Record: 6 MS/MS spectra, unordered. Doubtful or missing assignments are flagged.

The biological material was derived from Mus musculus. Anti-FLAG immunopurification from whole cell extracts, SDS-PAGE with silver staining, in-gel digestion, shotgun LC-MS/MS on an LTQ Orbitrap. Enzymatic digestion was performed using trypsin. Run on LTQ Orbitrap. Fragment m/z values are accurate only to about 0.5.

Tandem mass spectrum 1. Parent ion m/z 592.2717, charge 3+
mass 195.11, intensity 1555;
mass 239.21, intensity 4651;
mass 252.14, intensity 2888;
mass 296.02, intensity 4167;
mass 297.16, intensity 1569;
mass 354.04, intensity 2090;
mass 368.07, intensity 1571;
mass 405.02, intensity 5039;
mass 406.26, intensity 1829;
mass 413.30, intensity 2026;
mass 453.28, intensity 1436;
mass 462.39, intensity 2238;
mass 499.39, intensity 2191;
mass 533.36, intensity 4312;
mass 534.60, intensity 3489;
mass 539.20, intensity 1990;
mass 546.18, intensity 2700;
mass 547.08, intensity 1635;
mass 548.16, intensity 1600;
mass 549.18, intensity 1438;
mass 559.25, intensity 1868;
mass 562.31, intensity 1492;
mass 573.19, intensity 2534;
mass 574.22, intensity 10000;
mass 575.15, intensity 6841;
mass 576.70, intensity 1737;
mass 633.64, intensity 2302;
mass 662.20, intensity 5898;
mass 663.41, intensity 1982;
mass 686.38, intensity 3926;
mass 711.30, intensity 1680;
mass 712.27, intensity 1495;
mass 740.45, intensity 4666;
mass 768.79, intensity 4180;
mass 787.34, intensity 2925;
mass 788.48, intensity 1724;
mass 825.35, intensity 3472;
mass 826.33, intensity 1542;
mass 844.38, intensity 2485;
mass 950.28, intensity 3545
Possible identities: unknown

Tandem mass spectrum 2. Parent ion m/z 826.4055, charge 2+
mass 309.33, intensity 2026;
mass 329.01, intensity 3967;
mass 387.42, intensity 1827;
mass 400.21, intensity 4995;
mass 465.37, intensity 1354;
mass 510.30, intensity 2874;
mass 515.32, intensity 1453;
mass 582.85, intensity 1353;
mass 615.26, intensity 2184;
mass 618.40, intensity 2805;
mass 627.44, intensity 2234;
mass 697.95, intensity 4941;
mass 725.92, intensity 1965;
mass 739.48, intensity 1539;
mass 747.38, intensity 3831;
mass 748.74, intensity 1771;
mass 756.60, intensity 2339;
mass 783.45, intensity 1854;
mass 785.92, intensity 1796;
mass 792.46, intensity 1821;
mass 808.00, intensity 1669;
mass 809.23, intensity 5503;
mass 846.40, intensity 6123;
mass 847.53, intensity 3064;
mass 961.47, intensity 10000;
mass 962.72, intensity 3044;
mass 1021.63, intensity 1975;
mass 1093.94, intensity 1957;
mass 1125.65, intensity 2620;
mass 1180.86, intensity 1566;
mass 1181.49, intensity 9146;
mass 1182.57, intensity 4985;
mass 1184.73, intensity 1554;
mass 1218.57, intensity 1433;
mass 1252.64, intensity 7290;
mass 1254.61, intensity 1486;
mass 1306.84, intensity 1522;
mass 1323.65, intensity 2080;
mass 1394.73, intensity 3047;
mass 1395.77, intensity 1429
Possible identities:
1) (+57.02)-SLAAAGYDVEKNNSR - fair
Labelled peaks: b3 at 329.01 | b4 at 400.21 | b6-H2O at 510.30 | y5 at 618.40 | y13^2+ at 697.95 | b14^2+ at 739.48 | y6 at 747.38 | y7 at 846.40 | y7 13C at 847.53 | y8 at 961.47 | y10 at 1181.49 | y10 13C at 1182.57 | y11 at 1252.64 | y12 at 1323.65 | y13 at 1394.73 | y13 13C at 1395.77

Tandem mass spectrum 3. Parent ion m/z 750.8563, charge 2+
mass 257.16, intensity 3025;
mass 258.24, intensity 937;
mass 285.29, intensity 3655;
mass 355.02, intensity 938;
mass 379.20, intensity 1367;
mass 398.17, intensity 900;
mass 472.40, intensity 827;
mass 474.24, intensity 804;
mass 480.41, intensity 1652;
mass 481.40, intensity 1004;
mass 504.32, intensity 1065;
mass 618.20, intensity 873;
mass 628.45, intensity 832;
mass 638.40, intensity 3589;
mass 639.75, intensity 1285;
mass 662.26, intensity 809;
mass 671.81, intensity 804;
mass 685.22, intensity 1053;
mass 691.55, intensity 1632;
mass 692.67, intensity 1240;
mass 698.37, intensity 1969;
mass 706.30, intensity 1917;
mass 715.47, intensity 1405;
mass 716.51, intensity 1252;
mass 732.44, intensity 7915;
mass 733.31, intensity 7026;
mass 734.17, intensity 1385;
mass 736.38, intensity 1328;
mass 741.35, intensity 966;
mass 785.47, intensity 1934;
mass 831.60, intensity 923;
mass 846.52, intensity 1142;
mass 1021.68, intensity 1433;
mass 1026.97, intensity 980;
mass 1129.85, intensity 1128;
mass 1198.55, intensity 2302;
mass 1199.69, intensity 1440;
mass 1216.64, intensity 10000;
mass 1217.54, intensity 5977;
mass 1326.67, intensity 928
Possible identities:
1) (+57.02)-NISQDTFGTTFGR - fair
Labelled peaks: a2 at 257.16 | b2 at 285.29 | y3 at 379.20 | a4 at 472.40 | y4 at 480.41 | y6 at 638.40 | b6-H2O at 698.37 | y7 at 785.47 | b7-NH3 at 846.52 | b9 at 1021.68 | y11 at 1216.64 | y11 13C at 1217.54 | b12 at 1326.67

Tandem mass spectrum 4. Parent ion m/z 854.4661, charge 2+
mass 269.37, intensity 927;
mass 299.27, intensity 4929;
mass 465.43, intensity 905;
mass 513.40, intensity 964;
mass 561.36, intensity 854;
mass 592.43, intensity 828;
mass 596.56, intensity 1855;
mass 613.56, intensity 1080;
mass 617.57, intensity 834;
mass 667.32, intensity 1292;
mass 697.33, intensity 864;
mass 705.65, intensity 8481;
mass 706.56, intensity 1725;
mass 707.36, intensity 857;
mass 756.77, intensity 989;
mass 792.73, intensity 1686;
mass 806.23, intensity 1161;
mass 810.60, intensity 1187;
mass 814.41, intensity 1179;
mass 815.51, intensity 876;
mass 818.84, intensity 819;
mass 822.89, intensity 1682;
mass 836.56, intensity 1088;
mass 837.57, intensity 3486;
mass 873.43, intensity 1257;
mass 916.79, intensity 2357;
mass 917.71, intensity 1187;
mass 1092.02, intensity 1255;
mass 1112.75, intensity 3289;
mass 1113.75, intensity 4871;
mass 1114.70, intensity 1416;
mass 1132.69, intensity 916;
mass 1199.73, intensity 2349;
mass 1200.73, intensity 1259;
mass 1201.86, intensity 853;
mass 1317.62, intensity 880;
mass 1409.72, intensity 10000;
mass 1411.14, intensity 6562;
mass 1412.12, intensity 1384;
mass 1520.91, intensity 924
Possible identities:
1) (+57.02)-LQPLSPVPSDIEISR - speculative
Labelled peaks: b2 at 299.27 | b5 at 596.56 | y5 at 617.57 | y13^2+ at 705.65 | b7 at 792.73 | y8 at 916.79 | y8 13C at 917.71 | y10 at 1112.75 | y11 at 1199.73 | y11 13C at 1200.73 | y13 at 1409.72 | y14-NH3 at 1520.91

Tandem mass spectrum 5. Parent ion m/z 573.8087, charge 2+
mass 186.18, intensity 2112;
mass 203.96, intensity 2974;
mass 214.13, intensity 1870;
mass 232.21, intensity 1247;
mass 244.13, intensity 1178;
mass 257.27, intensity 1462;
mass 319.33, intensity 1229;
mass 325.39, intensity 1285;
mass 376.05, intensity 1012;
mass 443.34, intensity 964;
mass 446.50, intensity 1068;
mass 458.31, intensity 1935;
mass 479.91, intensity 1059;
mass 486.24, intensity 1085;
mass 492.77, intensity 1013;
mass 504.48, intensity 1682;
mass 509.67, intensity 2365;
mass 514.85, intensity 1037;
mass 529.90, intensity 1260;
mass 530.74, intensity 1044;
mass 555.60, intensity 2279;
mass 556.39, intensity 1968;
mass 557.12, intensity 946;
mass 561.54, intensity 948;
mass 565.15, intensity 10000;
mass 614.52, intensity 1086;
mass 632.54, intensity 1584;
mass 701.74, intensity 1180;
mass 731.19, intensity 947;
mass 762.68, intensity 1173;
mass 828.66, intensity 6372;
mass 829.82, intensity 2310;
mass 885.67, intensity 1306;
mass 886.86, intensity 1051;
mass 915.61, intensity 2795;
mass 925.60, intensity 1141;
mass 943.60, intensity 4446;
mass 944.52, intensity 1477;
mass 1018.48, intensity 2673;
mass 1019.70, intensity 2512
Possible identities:
1) (+57.02)-SSSPVKKGDGK - fair
Labelled peaks: y2-H2O at 186.18 | b2 at 232.21 | y3 or b3 at 319.33 | y5 at 504.48 | precursor-H2O^2+ at 565.15 | y6-H2O at 614.52 | y6 at 632.54 | y8 at 828.66 | y8 13C at 829.82 | y9 at 915.61 | b9-H2O at 925.60 | b9 at 943.60 | b9 13C at 944.52

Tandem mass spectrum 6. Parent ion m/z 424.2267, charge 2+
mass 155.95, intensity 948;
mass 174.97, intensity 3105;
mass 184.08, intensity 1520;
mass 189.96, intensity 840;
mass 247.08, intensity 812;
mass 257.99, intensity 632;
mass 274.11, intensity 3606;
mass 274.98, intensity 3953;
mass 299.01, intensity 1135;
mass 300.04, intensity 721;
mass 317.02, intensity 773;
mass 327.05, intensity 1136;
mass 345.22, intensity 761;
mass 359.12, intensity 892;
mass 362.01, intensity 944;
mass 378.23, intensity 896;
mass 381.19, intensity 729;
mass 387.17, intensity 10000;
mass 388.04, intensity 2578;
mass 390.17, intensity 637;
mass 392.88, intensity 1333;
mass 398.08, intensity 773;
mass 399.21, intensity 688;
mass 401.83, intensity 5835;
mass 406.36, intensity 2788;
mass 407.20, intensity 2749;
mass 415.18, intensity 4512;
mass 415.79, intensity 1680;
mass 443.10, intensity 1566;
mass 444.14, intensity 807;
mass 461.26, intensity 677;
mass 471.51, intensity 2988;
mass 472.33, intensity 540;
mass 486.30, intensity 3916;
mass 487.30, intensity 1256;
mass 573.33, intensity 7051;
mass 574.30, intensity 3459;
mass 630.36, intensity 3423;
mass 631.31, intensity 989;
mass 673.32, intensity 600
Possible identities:
1) (+57.02)-C(+57.02)GSVLVR - good
Bond coverage: 6 of 6
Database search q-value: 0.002
Labelled peaks: y1 at 174.97 | a1 at 189.96 | a2 at 247.08 | b2-NH3 at 257.99 | y2 at 274.11 | b2 at 274.98 | b3 at 362.01 | y3 at 387.17 | y3 13C at 388.04 | precursor-H2O^2+ at 415.18 | b4-H2O at 443.10 | b4 at 461.26 | y4 at 486.30 | y4 13C at 487.30 | y5 at 573.33 | y5 13C at 574.30 | y6 at 630.36 | y6 13C at 631.31 | b6 at 673.32